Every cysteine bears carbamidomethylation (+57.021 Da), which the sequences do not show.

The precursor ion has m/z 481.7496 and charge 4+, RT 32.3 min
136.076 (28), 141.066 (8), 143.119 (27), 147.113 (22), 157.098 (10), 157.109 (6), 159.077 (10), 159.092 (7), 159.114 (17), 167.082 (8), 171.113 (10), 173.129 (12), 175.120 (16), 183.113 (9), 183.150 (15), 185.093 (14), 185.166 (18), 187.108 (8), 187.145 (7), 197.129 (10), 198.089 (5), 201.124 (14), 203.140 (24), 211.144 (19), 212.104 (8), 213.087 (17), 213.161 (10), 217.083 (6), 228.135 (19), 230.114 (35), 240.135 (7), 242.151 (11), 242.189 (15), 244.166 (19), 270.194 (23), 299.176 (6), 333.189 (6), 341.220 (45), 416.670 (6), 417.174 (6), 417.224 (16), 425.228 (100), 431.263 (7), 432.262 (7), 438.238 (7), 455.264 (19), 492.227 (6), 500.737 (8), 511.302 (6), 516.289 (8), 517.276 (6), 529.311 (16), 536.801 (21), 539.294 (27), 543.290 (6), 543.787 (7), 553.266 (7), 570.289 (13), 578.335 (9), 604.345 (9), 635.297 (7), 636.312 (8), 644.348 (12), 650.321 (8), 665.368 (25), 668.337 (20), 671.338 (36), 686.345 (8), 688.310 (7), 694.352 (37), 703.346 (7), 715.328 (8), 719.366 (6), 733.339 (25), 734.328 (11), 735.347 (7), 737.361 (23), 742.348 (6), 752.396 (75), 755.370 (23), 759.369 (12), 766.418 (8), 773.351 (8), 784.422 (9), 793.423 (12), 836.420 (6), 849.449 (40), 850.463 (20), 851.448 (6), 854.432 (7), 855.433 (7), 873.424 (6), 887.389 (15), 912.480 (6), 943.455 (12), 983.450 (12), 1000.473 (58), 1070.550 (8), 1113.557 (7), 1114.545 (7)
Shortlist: {"RLPN(deam)GESVGTGALTDNPPK": 0.95}
Modified residues: deamidation on N4
Theoretical neutral mass: 1922.9698 Da
Error: -0.2 ppm
Intensity explained: 30%
Observed mass: 1922.969 Da
Order taken from the database: R1-L2, P3-G5, G9-T10, G11-A12
Peak annotations: 147.113: y1; 171.113: y3 2+; 175.120: b3-H2O 2+; 212.104: TGA-H2O internal; 228.135: y4 2+; 230.114: TGA internal; 242.151: GAL internal; 244.166: y2; 270.194: b2; 341.220: y3; 438.238: y4-NH3; 455.264: y4; 511.302: a5; 539.294: b5; 553.266: y5-NH3; 570.289: y5; 650.321: b6-H2O; 668.337: b6; 671.338: y6; 737.361: b7-H2O; 755.370: b7; 766.418: y7-H2O; 784.422: y7; 854.432: b8; 855.433: b8 iso1; 912.480: y9; 1070.550: y11

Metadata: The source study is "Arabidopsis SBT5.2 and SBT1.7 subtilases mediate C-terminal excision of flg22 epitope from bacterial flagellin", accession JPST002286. Proteins were subjected to digestion with trypsin. Fragmentation was carried out by HCD, with Q Exactive as the instrument.